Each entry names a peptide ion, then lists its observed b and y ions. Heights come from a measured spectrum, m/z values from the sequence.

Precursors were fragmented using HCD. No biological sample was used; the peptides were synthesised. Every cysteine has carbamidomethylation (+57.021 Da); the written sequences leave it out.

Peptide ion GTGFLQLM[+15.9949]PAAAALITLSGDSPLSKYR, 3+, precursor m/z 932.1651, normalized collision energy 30
159.076 : 2.0 "b2"
175.119 : 9.3 "y1"
216.098 : 2.6 "b3"
338.182 : 8.2 "y2"
363.166 : 16.2 "b4"
425.743 : 5.9 "y7(2+)"
466.277 : 1.9 "y3"
476.250 : 13.7 "b5"
511.767 : 2.5 "y9(2+)"
553.309 : 4.8 "y4"
555.283 : 8.6 "y10(2+)"
604.309 : 9.9 "b6"
611.825 : 5.5 "y11(2+)"
662.349 : 11.1 "y12(2+)"
666.393 : 2.2 "y5"
717.393 : 9.7 "b7"
718.891 : 4.0 "y13(2+)"
763.446 : 14.0 "y6"
850.478 : 43.6 "y7"
864.428 : 12.4 "b8"
881.989 : 5.3 "y17(2+)"
917.507 : 2.1 "y18(2+)"
965.505 : 10.3 "y8"
966.033 : 100.0 "y19(2+)"
1022.527 : 40.3 "y9"
1032.518 : 2.4 "b10"
1039.551 : 31.1 "y20(2+)"
1096.093 : 25.0 "y21(2+)"
1103.555 : 4.6 "b11"
1109.559 : 74.6 "y10"
1160.122 : 16.8 "y22(2+)"
1174.593 : 3.0 "b12"
1216.665 : 7.6 "y23(2+)"
1222.643 : 25.3 "y11"
1245.630 : 16.5 "b13"
1323.690 : 53.8 "y12"
1358.714 : 6.6 "b14"
1436.774 : 20.4 "y13"
1549.858 : 9.5 "y14"
1620.896 : 8.9 "y15"

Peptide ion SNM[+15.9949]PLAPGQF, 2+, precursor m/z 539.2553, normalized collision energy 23
166.086 : 23.3 "y1"
349.118 : 12.6 "b3"
448.219 : 100.0 "y4"
519.256 : 41.6 "y5"
559.254 : 20.1 "b5"
630.292 : 50.8 "b6"
784.366 : 9.7 "b8"

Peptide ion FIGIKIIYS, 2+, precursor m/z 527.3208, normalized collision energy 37
106.050 : 71.3 "y1"
261.160 : 86.6 "b2"
269.113 : 100.0 "y2"
312.192 : 1.4 "y5(2+)"
318.181 : 91.5 "b3"
336.726 : 1.5 "b6(2+)"
382.197 : 4.2 "y3"
431.265 : 42.8 "b4"
495.281 : 2.5 "y4"
559.360 : 25.9 "b5"
623.376 : 31.7 "y5"
672.444 : 97.4 "b6"
736.460 : 3.6 "y6"
785.528 : 44.4 "b7"
793.482 : 33.9 "y7"
906.566 : 1.7 "y8"
948.592 : 1.6 "b8"

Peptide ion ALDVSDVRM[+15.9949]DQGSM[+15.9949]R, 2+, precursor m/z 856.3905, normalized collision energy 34
175.119 : 58.4 "y1"
185.128 : 30.7 "b2"
300.155 : 100.0 "b3"
322.154 : 5.3 "y2"
399.224 : 12.4 "b4"
466.208 : 8.5 "y4"
486.256 : 8.0 "b5"
556.253 : 56.4 "y9(2+)"
594.266 : 71.0 "y5"
601.283 : 14.0 "b6"
613.766 : 3.7 "y10(2+)"
700.351 : 25.4 "b7"
706.816 : 33.5 "y12(2+)"
709.293 : 10.5 "y6"
1118.515 : 31.1 "b10"

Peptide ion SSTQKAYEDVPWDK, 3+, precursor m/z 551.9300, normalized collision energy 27
147.113 : 8.6 "y1"
175.071 : 16.7 "b2"
262.140 : 9.5 "y2"
273.140 : 23.8 "y4(2+)"
322.674 : 1.9 "y5(2+)"
404.178 : 1.6 "b4"
444.709 : 3.8 "y7(2+)"
448.219 : 8.0 "y3"
505.725 : 5.3 "b9(2+)"
532.273 : 3.2 "b5"
545.272 : 100.0 "y4"
603.310 : 13.3 "b6"
625.806 : 11.3 "y10(2+)"
644.340 : 12.4 "y5"
689.836 : 7.0 "y11(2+)"
740.359 : 33.0 "y12(2+)"
759.367 : 17.0 "y6"
766.373 : 8.5 "b7"
783.875 : 8.9 "y13(2+)"
888.410 : 12.7 "y7"
895.416 : 2.2 "b8"
1010.443 : 21.2 "b9"
1051.473 : 6.5 "y8"
1109.511 : 1.9 "b10"
1122.510 : 4.6 "y9"
1250.605 : 2.8 "y10"

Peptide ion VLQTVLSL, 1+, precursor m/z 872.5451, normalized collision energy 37
132.102 : 3.3 "y1"
213.160 : 100.0 "b2"
219.134 : 18.8 "y2"
332.218 : 4.3 "y3"
341.218 : 72.1 "b3"
442.266 : 56.5 "b4"
541.334 : 5.1 "b5"

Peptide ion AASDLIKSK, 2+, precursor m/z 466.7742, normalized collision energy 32
143.081 : 80.2 "b2"
147.113 : 48.3 "y1"
230.114 : 10.0 "b3"
234.145 : 22.9 "y2"
294.708 : 10.0 "y5(2+)"
345.140 : 8.4 "b4"
362.240 : 41.1 "y3"
395.737 : 43.4 "y7(2+)"
431.256 : 47.2 "y8(2+)"
458.225 : 11.5 "b5"
475.324 : 39.4 "y4"
588.408 : 40.7 "y5"
703.435 : 36.9 "y6"
790.467 : 100.0 "y7"
861.504 : 11.1 "y8"

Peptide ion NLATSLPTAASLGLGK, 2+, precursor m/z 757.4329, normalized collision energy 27
147.113 : 0.4 "y1"
204.134 : 2.9 "y2"
228.134 : 25.7 "b2"
299.171 : 17.0 "b3"
317.218 : 0.8 "y3"
374.240 : 3.6 "y4"
400.219 : 7.6 "b4"
457.769 : 2.9 "y10(2+)"
487.251 : 2.4 "b5"
487.324 : 1.9 "y5"
514.311 : 0.7 "y11(2+)"
574.356 : 4.1 "y6"
600.335 : 6.3 "b6"
608.351 : 0.6 "y13(2+)"
643.869 : 0.8 "y14(2+)"
645.393 : 3.2 "y7"
716.430 : 2.1 "y8"
798.436 : 0.2 "b8"
817.478 : 2.0 "y9"
914.531 : 100.0 "y10"
940.510 : 0.1 "b10"
1027.615 : 10.8 "y11"
1114.647 : 18.0 "y12"
1215.694 : 23.7 "y13"
1286.731 : 17.8 "y14"

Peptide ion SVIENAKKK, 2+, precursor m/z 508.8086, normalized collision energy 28
147.113 : 35.6 "y1"
187.108 : 50.2 "b2"
275.208 : 7.8 "y2"
300.192 : 9.0 "b3"
415.758 : 81.9 "y7(2+)"
429.234 : 4.3 "b4"
465.293 : 9.2 "y8(2+)"
588.383 : 20.3 "y5"
717.425 : 45.3 "y6"
830.509 : 100.0 "y7"
870.504 : 13.1 "b8"

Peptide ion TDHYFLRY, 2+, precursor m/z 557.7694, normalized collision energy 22
182.081 : 2.7 "y1"
217.082 : 3.4 "b2"
338.182 : 4.5 "y2"
354.141 : 23.3 "b3"
449.732 : 100.0 "y6(2+)"
451.266 : 5.4 "y3"
467.233 : 17.0 "b7(2+)"
507.246 : 11.3 "y7(2+)"
517.204 : 9.6 "b4"
598.335 : 22.5 "y4"
664.273 : 3.8 "b5"
761.398 : 34.7 "y5"
777.357 : 3.0 "b6"
898.457 : 6.6 "y6"
933.458 : 1.1 "b7"